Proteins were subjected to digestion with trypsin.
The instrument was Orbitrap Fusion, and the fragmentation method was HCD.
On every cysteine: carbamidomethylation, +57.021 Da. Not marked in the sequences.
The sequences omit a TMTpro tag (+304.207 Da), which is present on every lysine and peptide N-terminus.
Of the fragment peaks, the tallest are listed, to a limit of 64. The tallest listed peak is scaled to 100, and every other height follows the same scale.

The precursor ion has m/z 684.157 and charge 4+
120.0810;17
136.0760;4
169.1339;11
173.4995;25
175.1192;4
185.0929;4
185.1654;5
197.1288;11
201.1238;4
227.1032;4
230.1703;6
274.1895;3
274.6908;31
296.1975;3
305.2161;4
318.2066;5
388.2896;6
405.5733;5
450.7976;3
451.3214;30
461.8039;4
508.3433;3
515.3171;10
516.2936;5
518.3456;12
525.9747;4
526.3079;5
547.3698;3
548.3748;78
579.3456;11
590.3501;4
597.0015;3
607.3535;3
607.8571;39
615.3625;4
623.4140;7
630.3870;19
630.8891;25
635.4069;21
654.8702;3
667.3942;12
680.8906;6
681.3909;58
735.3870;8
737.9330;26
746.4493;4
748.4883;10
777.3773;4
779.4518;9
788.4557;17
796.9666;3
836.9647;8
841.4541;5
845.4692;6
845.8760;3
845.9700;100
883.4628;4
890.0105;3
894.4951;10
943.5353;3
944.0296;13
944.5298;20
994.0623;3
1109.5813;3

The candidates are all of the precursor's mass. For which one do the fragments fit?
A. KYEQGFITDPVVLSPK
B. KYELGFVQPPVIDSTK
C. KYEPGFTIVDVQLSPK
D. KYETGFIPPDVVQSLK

Which one? A, KYEQGFITDPVVLSPK. Matched b and y ions: 17 for A, 3 for B, 8 for C and 3 for D.

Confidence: 0.99
Labelled peaks:
120.0810 imm(F)
136.0760 imm(Y)
169.1339 internal-PV-CO
185.0929 internal-SP
197.1288 internal-PV
201.1238 internal-LS
274.6908 y2++
296.1975 internal-PVV
305.2161 intact tag
318.2066 y3++
450.7976 b2++
451.3214 y1
515.3171 b3++
548.3748 y2
579.3456 b4++
607.8571 b5++
630.3870 y9++
630.8891 y9++ isotope
635.4069 y3
681.3909 b6++
737.9330 b7++
748.4883 y4
779.4518 b8-H2O++
788.4557 b8++
836.9647 b9-H2O++
845.9700 b9++
894.4951 b10++
944.0296 b11++
944.5298 b11++ isotope